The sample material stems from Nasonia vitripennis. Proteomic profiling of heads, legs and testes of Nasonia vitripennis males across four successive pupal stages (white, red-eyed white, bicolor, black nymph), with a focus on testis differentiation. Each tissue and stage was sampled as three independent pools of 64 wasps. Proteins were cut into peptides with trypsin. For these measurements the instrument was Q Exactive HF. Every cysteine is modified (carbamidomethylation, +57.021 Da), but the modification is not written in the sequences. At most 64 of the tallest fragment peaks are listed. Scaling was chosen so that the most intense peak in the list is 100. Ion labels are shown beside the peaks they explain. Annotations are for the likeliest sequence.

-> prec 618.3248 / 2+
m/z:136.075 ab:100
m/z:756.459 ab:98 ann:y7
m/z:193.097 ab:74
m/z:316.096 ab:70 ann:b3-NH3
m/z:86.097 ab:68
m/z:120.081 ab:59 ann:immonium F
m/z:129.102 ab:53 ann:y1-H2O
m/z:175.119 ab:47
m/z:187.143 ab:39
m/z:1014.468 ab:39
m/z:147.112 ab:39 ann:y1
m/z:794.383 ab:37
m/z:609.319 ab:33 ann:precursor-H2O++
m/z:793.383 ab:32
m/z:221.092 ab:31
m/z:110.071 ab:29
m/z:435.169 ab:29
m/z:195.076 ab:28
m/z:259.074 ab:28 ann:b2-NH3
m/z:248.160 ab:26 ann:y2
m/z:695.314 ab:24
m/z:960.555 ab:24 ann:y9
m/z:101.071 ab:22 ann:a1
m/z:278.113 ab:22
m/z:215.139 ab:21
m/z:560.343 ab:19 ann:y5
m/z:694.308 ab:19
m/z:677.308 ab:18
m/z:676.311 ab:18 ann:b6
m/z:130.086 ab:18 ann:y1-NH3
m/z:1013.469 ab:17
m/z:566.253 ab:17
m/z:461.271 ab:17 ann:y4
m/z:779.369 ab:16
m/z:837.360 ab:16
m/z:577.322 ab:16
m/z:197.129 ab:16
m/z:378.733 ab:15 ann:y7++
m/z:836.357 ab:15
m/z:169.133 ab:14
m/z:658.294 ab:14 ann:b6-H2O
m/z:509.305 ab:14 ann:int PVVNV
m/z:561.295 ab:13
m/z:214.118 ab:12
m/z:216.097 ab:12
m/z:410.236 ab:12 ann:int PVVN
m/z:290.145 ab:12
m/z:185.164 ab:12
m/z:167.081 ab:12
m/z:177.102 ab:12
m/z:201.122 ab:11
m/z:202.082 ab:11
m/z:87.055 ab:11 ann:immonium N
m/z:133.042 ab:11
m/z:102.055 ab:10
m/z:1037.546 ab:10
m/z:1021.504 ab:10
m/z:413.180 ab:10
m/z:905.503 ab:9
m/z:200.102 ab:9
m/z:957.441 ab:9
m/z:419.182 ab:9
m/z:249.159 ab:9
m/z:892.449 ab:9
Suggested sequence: QM[+15.9949]GFPVVNVTK
Conf.: high
Modifications: oxidation on M2 | Elemental formula: C55H90N14O16S | Theoretical neutral mass: 1234.6380 Da | Precursor mass error: -2.4 ppm | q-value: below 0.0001 | Observed mass: 1234.635 Da